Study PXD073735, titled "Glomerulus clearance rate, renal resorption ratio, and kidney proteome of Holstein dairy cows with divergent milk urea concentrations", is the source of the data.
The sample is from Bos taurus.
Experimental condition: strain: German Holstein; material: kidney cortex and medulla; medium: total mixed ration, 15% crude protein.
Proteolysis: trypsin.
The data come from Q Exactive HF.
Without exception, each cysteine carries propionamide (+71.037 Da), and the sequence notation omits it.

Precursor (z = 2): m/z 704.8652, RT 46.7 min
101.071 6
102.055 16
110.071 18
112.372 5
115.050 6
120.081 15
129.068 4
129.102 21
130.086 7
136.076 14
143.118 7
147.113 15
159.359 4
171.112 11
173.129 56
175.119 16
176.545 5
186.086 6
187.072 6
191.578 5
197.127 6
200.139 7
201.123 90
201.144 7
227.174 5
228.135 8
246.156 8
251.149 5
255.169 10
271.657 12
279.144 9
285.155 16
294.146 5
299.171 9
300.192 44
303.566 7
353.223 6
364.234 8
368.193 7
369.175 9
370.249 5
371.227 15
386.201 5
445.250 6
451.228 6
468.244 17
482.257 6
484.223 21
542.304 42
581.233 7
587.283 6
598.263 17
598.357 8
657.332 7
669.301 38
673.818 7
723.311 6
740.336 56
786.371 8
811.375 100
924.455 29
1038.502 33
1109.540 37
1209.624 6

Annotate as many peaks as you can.
147.113 y1, 484.223 y3, 598.263 y4, 669.301 y5, 740.336 y6, 811.375 y7, 924.455 y8, 1038.502 y9, 1109.540 y10, 201.123 b2, 300.192 b3, 371.227 b4, 598.357 b6, 129.102 y1-H2O, 130.086 y1-NH3, 581.233 y4-NH3, 723.311 y6-NH3, 353.223 b4-H2O, 468.244 b5-NH3, 173.129 a2, 143.118 int. VA-CO, 171.112 int. VA, 186.086 int. AN, 200.139 int. NL-CO, 228.135 int. NL, 285.155 int. VAN, 299.171 int. ANL, 136.076 imm Y

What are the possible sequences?
SLVANLAAANCYK
Estimated confidence: high
Competing matches: none in contention

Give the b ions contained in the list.
b2, b3, b4 and b6.

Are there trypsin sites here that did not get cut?
The peptide contains none.

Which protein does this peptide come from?
Adenosine kinase (ADK, A0AAA9TAD8), residues 150 to 162.